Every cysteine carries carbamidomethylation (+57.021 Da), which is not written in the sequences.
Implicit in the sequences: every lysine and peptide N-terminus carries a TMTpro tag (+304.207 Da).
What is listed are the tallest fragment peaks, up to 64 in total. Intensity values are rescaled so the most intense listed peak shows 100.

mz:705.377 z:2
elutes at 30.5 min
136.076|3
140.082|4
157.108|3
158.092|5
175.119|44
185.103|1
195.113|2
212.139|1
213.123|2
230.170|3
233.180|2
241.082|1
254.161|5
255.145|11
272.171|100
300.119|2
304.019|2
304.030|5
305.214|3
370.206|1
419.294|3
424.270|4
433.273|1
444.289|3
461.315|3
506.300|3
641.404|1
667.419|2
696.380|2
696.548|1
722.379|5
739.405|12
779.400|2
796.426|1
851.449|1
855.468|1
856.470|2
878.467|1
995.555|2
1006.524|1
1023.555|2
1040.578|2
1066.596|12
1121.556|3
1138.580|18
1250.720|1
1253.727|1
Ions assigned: 136.076 (imm. Y); 157.108 (y1-H2O); 158.092 (y1-NH3); 175.119 (y1); 254.161 (y2-H2O); 255.145 (y2-NH3); 272.171 (y2); 305.214 (cleaved tag); 461.315 (b1); 722.379 (b3-NH3); 739.405 (b3); 779.400 (b4-NH3); 796.426 (b4); 878.467 (b5-NH3); 995.555 (a6); 1006.524 (b6-NH3); 1023.555 (b6); 1121.556 (b7-NH3); 1138.580 (b7)
Top candidate: RYDGVQDPR - 0.99
Modified residues: only the fixed ones
Matched intensity: 78%
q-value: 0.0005
Observed mass: 1408.739 Da
Residues the ladder does not order: Y2-D3, V5-Q6

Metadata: Species: Rattus norvegicus. Male Wistar rats were fed the direct thyroid toxicant propylthiouracil or the indirect toxicant phenytoin at two doses for 2 or 4 weeks, or 4 weeks plus 2 weeks recovery, with vehicle-diet controls, to study thyroid toxicity by multi-omics. Liver and thyroid proteomes were measured in TMTpro 16-plex mixes, each combining treatment groups, controls and a pooled reference. The runs here are the two fractions of one liver TMT mix. Digest: trypsin. Spectra were recorded on Q Exactive HF using HCD fragmentation.